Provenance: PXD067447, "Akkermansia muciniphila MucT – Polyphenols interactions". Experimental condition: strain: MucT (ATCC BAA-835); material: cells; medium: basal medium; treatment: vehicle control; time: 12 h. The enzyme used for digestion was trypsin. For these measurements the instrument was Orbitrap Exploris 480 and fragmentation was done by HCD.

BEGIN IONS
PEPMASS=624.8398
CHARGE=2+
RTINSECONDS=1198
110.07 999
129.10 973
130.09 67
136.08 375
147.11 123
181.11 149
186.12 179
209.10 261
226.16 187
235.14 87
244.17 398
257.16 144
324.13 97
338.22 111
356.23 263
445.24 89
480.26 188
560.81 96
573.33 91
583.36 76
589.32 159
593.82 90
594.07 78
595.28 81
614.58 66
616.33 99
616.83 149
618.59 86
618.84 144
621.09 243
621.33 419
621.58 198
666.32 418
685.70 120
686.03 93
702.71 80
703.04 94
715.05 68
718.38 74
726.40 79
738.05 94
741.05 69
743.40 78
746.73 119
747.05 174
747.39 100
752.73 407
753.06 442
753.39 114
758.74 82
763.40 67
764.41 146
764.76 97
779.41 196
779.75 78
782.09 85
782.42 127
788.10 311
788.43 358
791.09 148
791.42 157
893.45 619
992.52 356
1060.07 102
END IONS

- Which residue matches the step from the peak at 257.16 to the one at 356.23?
  gap=99.07; residue=valine (V); residue mass=99.07

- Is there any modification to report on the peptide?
  No, none.

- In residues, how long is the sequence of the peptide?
  12 residues long.

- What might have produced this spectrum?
  AGKVNIADSFAR (high, 99%)

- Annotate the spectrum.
  b3 257.16
b4-H2O 338.22
b4 356.23
y4 480.26
y10++ 560.81
b6 583.36
y11++ 589.32
y5 595.28
prec-NH3++ 616.33
prec-NH3++ isotope 616.83
y6 666.32
y7 779.41
y8 893.45
y9 992.52

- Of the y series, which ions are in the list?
  y4, y5, y6, y7, y8, y9, y10 and y11.

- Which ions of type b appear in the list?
  b3, b4 and b6.

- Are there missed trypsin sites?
  1, on the C-terminal side of K3.

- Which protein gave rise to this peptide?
  SsrA-binding protein (smpB, B2ULK9), residues 37 to 48.